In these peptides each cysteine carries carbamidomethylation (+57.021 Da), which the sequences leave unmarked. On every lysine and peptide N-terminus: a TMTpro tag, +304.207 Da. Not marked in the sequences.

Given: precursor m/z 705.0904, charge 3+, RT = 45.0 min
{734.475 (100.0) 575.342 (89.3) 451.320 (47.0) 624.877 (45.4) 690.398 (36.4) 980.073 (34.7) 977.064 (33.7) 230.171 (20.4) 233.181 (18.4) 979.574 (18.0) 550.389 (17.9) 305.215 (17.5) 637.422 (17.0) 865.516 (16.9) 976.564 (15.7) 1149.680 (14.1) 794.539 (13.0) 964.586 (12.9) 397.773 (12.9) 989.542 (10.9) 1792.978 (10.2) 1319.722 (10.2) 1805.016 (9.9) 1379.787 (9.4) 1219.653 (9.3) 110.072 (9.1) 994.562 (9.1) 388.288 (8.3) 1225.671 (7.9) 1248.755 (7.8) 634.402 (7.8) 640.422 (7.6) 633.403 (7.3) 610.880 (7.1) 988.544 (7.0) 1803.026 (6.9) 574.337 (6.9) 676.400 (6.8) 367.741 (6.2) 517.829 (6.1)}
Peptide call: GKPE[+14.0157]DVMPSVK, 85%
Formula: C76[13C]21H164N16[15N]6O26S
Theoretical neutral mass: 2112.2434 Da
Intensity explained: 64%
Protein match: Ubiquitin domain-containing protein UBFD1 (UBFD1, O14562)
Measured neutral mass: 2112.249 Da
Residues whose order the peaks leave open: G1-K2, P3-E4
Peak assignments:
  305.215 cleaved tag
  367.741 y4++
  397.773 b2++
  451.320 y1
  517.829 b4++
  550.389 y2
  575.342 b5++
  624.877 b6++
  637.422 y3
  690.398 b7++
  734.475 y4
  794.539 b2
  865.516 y5
  964.586 y6
  1149.680 b5
  1248.755 b6
  1319.722 y9
  1379.787 b7

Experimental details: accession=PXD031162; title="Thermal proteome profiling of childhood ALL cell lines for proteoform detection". Sample from Homo sapiens. Cells heated 3 min at 8 temperatures (41–63 °C), freeze-thaw lysis, soluble fraction digested with Lys-C/trypsin, TMTpro 16-plex labeled (two cell lines per set), HiRIEF fractionation (pI 3-10), nanoLC C18 on Q Exactive HF, DDA top5 HCD. Sample conditions: material: cells; health: childhood B cell precursor acute lymphoblastic leukemia; extract: soluble protein after heat treatment; fraction: 55. Protease: trypsin. The peptide ions were fragmented by HCD; the mass spectrometer was Q Exactive HF.